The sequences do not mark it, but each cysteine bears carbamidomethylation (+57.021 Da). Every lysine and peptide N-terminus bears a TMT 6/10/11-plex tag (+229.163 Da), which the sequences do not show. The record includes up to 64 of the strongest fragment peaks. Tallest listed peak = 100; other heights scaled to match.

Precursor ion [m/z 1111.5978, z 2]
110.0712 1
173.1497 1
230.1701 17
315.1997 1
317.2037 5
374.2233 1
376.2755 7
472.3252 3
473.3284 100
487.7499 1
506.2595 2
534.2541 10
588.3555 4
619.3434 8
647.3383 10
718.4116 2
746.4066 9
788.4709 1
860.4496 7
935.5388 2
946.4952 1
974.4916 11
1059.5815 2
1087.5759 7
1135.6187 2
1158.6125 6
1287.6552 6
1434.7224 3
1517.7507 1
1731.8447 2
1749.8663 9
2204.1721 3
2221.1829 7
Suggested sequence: SGCIVNNLAEFTVDPK 99%
Mods: only the fixed ones | Molecular formula: C92[13C]8H162N22[15N]2O30S | Monoisotopic mass: 2221.1818 Da | Bond coverage: 14 of 15 | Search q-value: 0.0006 | Taxon: Homo sapiens | Neutral mass: 2221.181 Da | Residues the ladder does not order: T12-V13
Fragment annotation:
- 230.1701: cleaved tag
- 317.2037: b1
- 374.2233: b2
- 376.2755: y1
- 473.3284: y2
- 506.2595: a3
- 534.2541: b3
- 588.3555: y3
- 619.3434: a4
- 647.3383: b4
- 718.4116: a5
- 746.4066: b5
- 788.4709: y5
- 860.4496: b6
- 935.5388: y6
- 946.4952: a7
- 974.4916: b7
- 1059.5815: a8
- 1087.5759: b8
- 1135.6187: y8
- 1158.6125: b9
- 1287.6552: b10
- 1434.7224: b11
- 1517.7507: b12-H2O
- 1731.8447: b14-H2O
- 1749.8663: b14

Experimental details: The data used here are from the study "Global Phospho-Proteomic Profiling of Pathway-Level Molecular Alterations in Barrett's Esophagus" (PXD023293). The sample comes from Homo sapiens. Recorded for this sample: material: esophageal biopsy; multiplexed: Barrett's esophagus, paired adjacent normal and non-Barrett's control biopsies. Protein digestion was performed with trypsin. MS instrument: Q Exactive HF-X. The software merged each recognised isotope cluster into one peak at charge 1.